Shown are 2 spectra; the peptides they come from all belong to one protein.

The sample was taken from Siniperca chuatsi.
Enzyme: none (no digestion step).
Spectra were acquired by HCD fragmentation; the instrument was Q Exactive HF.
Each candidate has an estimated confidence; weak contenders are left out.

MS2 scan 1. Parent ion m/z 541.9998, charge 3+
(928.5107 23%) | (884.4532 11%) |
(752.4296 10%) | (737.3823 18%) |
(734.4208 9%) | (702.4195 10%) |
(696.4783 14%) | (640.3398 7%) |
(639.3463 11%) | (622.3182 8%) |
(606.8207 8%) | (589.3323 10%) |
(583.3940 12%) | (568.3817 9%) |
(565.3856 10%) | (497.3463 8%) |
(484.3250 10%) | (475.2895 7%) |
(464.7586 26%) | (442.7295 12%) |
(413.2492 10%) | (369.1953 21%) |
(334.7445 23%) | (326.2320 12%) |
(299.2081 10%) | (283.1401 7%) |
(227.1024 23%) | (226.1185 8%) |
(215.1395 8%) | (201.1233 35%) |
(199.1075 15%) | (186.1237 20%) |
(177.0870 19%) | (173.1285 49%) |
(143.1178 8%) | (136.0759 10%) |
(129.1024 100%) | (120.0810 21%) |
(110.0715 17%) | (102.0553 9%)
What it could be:
* KAVGKVIPELNGKLTG [almost certain]
Matched peaks:
m/z 102.0553: imm. E
m/z 177.0870: y(2)
m/z 201.1233: y(4)-NH3++
m/z 299.2081: b(3)
m/z 413.2492: internal LNGK
m/z 464.7586: y(9)++
m/z 475.2895: y(5)
m/z 484.3250: b(5)
m/z 565.3856: b(6)-H2O
m/z 583.3940: b(6)
m/z 589.3323: y(6)
m/z 639.3463: internal PELNGK
m/z 696.4783: b(7)
m/z 702.4195: y(7)
m/z 928.5107: y(9)

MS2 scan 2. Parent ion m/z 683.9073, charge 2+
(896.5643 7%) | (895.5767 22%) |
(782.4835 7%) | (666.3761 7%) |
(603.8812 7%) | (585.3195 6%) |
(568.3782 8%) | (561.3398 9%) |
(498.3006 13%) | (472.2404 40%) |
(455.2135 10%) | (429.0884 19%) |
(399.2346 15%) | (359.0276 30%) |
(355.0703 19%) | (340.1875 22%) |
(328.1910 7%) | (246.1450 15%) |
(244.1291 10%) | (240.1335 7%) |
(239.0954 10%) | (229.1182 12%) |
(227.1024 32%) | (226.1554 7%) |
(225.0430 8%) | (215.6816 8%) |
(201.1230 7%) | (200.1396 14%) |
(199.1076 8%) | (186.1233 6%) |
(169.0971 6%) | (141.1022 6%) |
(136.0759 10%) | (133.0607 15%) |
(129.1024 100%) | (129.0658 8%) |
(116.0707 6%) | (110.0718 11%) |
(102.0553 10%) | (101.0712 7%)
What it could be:
* GAAKAVGKVIPELN [almost certain]
Matched peaks:
m/z 101.0712: a(2)
m/z 102.0553: imm. E
m/z 129.0658: b(2)
m/z 133.0607: y(1)
m/z 229.1182: y(2)-NH3
m/z 246.1450: y(2)
m/z 340.1875: internal IPE
m/z 399.2346: b(5)
m/z 455.2135: y(4)-NH3
m/z 472.2404: y(4)
m/z 498.3006: b(6)
m/z 561.3398: b(12)++
m/z 585.3195: y(5)
m/z 666.3761: y(6)-H2O
m/z 782.4835: b(9)
m/z 895.5767: b(10)

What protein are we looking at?
Glyceraldehyde-3-phosphate dehydrogenase (D7RF66).

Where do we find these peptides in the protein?
GAAKAVGKVIPELN (210-223), KAVGKVIPELNGKLTG (213-228).

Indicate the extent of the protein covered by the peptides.
6% (19 of 333 residues).